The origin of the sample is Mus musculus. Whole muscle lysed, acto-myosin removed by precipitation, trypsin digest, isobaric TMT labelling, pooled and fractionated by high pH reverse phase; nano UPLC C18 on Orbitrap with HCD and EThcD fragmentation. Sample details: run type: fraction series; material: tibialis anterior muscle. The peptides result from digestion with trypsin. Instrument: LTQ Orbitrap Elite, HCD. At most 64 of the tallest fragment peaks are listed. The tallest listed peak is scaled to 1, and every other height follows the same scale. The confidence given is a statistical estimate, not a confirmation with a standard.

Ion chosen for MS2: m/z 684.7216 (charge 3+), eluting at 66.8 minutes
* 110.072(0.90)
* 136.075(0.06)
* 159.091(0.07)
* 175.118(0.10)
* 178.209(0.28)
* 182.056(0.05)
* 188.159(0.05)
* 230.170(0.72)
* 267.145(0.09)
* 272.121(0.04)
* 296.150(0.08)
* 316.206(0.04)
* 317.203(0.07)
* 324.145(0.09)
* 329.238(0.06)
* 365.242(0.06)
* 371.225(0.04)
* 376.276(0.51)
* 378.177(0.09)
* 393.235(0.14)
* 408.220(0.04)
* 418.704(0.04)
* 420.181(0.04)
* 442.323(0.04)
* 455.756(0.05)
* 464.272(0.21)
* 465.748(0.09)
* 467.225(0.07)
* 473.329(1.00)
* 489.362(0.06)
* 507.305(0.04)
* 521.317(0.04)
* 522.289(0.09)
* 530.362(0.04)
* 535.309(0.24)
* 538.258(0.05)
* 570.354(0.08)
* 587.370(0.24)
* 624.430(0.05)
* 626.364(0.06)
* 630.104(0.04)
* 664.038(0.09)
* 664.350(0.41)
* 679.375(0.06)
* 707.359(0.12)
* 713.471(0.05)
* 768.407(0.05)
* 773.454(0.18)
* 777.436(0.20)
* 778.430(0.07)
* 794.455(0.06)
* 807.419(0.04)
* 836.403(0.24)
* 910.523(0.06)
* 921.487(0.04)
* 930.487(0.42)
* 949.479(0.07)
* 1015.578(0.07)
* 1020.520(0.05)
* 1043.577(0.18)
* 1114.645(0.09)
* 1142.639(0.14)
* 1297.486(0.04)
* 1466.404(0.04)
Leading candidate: [+229.1629]-YAAELH[+15.9949]LVHWNPK[+229.1629]
Conf.: 90%
Alternative assignments: -
Modified residues: a TMT 6/10/11-plex tag on the N-terminus, oxidation on H6 and a TMT 6/10/11-plex tag on K13 | Molecular formula: C91[13C]8H148N22[15N]2O23 | Theoretical neutral mass: 2051.1358 Da | Backbone bonds with an ion: 12 of 12 | Protein's organism: Mus musculus | Precursor neutral mass: 2051.143 Da | Residues whose order the peaks leave open: none
What each peak is: imm H 110.072 | imm Y 136.075 | imm W 159.091 | whole tag 230.170 | int LH[+15.9949] 267.145 | int HW-CO 296.150 | int HW 324.145 | a1 365.242 | y1 376.276 | b1 393.235 | y5(2+) 455.756 | b2 464.272 | b6(2+) 465.748 | int AELH[+15.9949] 467.225 | y2 473.329 | b7(2+) 522.289 | b3 535.309 | y3-NH3 570.354 | y3 587.370 | b4 664.350 | y4 773.454 | b5 777.436 | y5 910.523 | b6 930.487 | a7 1015.578 | b7 1043.577 | a8 1114.645 | b8 1142.639